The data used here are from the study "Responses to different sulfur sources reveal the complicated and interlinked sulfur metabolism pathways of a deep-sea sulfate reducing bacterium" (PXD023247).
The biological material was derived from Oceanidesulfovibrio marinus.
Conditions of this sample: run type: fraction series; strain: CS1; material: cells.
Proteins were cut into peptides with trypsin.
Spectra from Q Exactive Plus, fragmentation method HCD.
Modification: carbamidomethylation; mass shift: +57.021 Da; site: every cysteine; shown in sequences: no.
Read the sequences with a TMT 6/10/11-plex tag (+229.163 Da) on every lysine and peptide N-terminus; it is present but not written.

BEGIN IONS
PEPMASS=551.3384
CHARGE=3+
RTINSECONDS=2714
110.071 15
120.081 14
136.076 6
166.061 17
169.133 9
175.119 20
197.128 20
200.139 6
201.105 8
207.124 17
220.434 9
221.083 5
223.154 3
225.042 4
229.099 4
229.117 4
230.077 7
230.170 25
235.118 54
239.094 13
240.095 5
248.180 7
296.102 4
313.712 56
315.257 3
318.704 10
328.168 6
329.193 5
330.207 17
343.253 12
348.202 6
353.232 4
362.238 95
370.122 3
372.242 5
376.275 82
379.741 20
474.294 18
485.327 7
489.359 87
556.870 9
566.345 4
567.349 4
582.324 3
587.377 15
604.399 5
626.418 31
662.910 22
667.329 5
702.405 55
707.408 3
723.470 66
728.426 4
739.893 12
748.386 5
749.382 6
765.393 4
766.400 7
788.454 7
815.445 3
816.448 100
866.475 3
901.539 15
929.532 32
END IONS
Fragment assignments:
110.071 → immonium H
207.124 → internal PH-CO
229.117 → internal LD
230.077 → internal DN
230.170 → whole tag
235.118 → internal PH
313.712 → y3(2+)
315.257 → a1
343.253 → b1
348.202 → internal IPH
362.238 → y4(2+)
376.275 → y1
474.294 → b2
489.359 → y2
582.324 → b8(2+)
587.377 → b3
626.418 → y3
702.405 → b4
723.470 → y4
788.454 → a5
816.448 → b5
901.539 → a6
929.532 → b6
Best candidate: LMLDNIPHIK
Est. probability: 99%
Modified residues: only the fixed ones
Chemical formula: C70[13C]8H132N16[15N]2O18S
Calculated mass: 1650.9897 Da
Error: +2.2 ppm
Intensity explained: 71%
Source protein: Aminodeoxyfutalosine synthase (mqnE, A0ABX6NH75)
Taxon: Oceanidesulfovibrio marinus
Order not shown by the fragments: none